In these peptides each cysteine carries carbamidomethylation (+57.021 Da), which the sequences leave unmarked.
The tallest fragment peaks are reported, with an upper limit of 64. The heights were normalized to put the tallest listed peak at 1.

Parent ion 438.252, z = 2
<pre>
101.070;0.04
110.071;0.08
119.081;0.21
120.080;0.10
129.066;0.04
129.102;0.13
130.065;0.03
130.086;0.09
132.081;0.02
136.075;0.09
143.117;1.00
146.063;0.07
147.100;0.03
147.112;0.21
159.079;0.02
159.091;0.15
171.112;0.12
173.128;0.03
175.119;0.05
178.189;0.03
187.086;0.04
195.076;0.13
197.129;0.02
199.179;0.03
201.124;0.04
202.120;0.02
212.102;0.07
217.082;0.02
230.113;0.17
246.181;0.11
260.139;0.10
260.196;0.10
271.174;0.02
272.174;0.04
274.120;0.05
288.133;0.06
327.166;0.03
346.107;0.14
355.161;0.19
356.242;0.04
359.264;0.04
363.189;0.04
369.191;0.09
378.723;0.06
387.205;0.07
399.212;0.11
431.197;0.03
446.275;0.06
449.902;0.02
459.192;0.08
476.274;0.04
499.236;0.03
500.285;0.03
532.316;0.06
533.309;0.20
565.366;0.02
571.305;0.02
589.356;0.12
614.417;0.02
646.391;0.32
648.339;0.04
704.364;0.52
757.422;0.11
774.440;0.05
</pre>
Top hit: TQLSWLK [very strong]
Modified residues: none
Elemental formula: C41H66N10O11
Monoisotopic mass: 874.4913 Da
Observed mass: 874.489 Da
Order not fixed by the main ion series: T1-Q2
Ions assigned: 101.070: imm(Q), 129.102: y1-H2O, 130.086: y1-NH3, 147.112: y1, 159.091: imm(W), 202.120: a2, 212.102: b2-H2O, 230.113: b2, 260.196: y2, 369.191: internal LSW-H2O, 378.723: y6-H2O^2, 387.205: internal LSW, 446.275: y3, 500.285: internal LSWL, 533.309: y4, 646.391: y5, 757.422: y6-NH3

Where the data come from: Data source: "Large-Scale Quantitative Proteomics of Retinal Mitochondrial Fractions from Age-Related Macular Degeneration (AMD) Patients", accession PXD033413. This one is from Homo sapiens. Sample conditions: material: retinal pigment epithelium, organelle-enriched fraction; clinical group: no AMD (Minnesota Grading System stage 1). Digestion was done with trypsin. Data were collected on Orbitrap Fusion Lumos.